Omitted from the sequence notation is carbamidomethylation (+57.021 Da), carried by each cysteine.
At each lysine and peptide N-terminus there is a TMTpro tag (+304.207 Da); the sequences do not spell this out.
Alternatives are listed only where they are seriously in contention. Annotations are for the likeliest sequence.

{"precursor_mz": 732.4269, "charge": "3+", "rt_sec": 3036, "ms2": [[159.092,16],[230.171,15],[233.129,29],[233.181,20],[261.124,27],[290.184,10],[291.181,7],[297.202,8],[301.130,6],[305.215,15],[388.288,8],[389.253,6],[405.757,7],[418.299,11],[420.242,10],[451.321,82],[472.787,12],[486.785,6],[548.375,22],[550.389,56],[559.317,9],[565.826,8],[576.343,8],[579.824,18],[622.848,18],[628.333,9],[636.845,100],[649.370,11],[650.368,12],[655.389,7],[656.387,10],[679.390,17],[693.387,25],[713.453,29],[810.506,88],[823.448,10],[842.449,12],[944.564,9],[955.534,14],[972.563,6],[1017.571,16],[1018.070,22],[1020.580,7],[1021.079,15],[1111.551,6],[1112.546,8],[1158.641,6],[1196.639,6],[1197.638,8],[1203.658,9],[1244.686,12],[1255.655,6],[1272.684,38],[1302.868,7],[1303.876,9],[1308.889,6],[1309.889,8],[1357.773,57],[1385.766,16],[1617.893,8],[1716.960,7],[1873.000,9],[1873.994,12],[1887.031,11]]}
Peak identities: 159.092 -> imm(W), 233.129 -> internal PY-CO, 261.124 -> internal PY, 301.130 -> internal WN, 305.215 -> tag ion, 405.757 -> y4++, 420.242 -> b1, 451.321 -> y1, 486.785 -> b5++, 550.389 -> y2, 559.317 -> b2-NH3, 576.343 -> b2, 579.824 -> b6++, 628.333 -> b7-NH3++, 636.845 -> b7++, 655.389 -> b3-H2O, 693.387 -> b8++, 713.453 -> y3, 810.506 -> y4, 823.448 -> b10++, 842.449 -> b4-NH3, 944.564 -> a5, 955.534 -> b5-NH3, 972.563 -> b5, 1158.641 -> b6, 1244.686 -> a7, 1255.655 -> b7-NH3, 1272.684 -> b7, 1357.773 -> a8, 1385.766 -> b8
Rank 1: DRPWIWNIPYVK
Assignment confidence: secure, 99%
Formula: C94[13C]14H161N21[15N]4O23; Precursor mass error: +1.8 ppm; Matched intensity: 66%; Bond coverage: 9 of 11; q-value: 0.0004; From protein: Tyrosyl-DNA phosphodiesterase 1 (TDP1, Q9NUW8); Residues: 585-596; Protein's organism: Homo sapiens; Neutral mass: 2194.259 Da; Order not shown by the fragments: P3-I5

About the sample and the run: This sample is of Homo sapiens origin. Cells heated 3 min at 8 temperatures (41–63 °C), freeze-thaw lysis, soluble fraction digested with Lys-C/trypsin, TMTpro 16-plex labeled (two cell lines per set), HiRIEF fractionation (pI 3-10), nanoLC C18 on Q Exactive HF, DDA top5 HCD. The sample: material: cells; health: childhood B cell precursor acute lymphoblastic leukemia; extract: soluble protein after heat treatment; fraction: 56. The protease used was trypsin. Instrument: Q Exactive HF; fragmentation: HCD.